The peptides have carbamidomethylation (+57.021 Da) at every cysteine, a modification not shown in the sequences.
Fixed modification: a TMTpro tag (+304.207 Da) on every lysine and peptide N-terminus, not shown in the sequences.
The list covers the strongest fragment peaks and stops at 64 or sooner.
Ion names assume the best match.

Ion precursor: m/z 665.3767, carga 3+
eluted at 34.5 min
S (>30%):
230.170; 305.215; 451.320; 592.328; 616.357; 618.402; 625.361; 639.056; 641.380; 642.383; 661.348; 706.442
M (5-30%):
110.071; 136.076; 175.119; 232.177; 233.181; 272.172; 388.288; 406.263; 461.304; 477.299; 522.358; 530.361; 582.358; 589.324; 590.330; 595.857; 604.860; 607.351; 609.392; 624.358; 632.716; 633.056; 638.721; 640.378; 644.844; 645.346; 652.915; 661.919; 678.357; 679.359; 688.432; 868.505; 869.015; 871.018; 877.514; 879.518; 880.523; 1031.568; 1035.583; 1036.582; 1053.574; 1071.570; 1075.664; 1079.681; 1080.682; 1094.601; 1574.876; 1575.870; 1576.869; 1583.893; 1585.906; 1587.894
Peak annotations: y1 +K at 451.320; y2 +A at 522.358; y3 +S at 609.392; y4 +P at 706.442; y6^2 +PK at 618.402; b1 +T at 406.263; b2 +A at 477.299; b3 +D at 592.328; b6^2 +S(+79.97)PK at 644.844; y4-H2O at 688.432; y7-H3PO4^2 at 652.915; b4-H3PO4 at 661.348; b6-H3PO4^2 at 595.857; prec-H3PO4^3 at 632.716; cleaved tag at 305.215; b6^2 isotope at 645.346
Hits:
* TADS(+79.97)PKPSAK	99%
Modified residues: phosphorylation on S4
Theoretical neutral mass: 1993.1067 Da
Precursor error: +0.8 ppm
Cleavages seen: 8 of 9
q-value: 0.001
Species: Homo sapiens
Residues the ladder does not order: P5-K6

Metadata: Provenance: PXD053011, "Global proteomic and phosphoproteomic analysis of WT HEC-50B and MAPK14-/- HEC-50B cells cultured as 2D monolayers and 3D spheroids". Biological source: Homo sapiens. Sample conditions: strain: HEC-50B; material: cells; time: 12 days culture; extract: phosphopeptides (Fe-NTA enrichment); mixed conditions: wild type and MAPK14 knockout, 2D monolayer and 3D spheroid; fraction: 3. The peptides come from proteins digested with trypsin. Setup: Orbitrap Exploris 480, HCD.